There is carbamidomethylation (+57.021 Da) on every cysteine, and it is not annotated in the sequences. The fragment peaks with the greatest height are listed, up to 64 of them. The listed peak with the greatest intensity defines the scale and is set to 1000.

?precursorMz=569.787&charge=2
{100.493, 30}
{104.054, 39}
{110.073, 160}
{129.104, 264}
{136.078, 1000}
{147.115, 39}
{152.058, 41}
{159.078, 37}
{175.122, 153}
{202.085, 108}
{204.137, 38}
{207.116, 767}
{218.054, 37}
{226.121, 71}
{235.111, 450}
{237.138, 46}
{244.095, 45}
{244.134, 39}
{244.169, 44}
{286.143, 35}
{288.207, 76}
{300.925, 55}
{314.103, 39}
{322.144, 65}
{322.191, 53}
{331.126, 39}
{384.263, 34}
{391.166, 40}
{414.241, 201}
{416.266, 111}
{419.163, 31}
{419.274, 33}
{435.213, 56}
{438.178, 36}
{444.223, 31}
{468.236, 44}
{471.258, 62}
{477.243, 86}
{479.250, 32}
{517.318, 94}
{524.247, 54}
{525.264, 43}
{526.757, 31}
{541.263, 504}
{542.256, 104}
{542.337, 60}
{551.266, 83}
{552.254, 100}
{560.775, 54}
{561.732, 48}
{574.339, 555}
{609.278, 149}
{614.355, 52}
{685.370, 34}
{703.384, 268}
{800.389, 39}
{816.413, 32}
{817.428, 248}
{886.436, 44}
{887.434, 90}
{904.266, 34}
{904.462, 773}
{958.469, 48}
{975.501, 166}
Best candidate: YASNEGTQIR
Match confidence: 99%
Alternatives: none in contention
PTMs: none
Chemical formula: C47H75N15O18
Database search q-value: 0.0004
From protein: Cyclic nucleotide-binding protein (CKN69_09815, A0A7Z8CX55)
Residues: 15-24
Protein's organism: Carnobacterium divergens
Measured neutral mass: 1137.559 Da
Order taken from the database: none
Peak identities:
  136.078 immonium Y
  159.078 int(AS)
  175.122 y1
  202.085 int(SN)
  207.116 a2
  235.111 b2
  244.095 int(NE)
  288.207 y2
  322.144 b3
  416.266 y3
  419.163 b4-NH3
  444.223 y8-NH3++
  479.250 y9-H2O++
  517.318 y4
  560.775 p-H2O++
  574.339 y5
  685.370 y6-H2O
  703.384 y6
  817.428 y7
  887.434 y8-NH3
  904.462 y8
  958.469 y9-NH3
  975.501 y9

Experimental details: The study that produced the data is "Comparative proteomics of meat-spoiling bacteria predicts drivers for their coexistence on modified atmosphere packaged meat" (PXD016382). The sample: material: bacterial cells; medium: meat simulation medium; time: exponential growth phase. The protein sample was treated with trypsin for digestion. MS instrument: Q Exactive HF-X | fragmentation: HCD.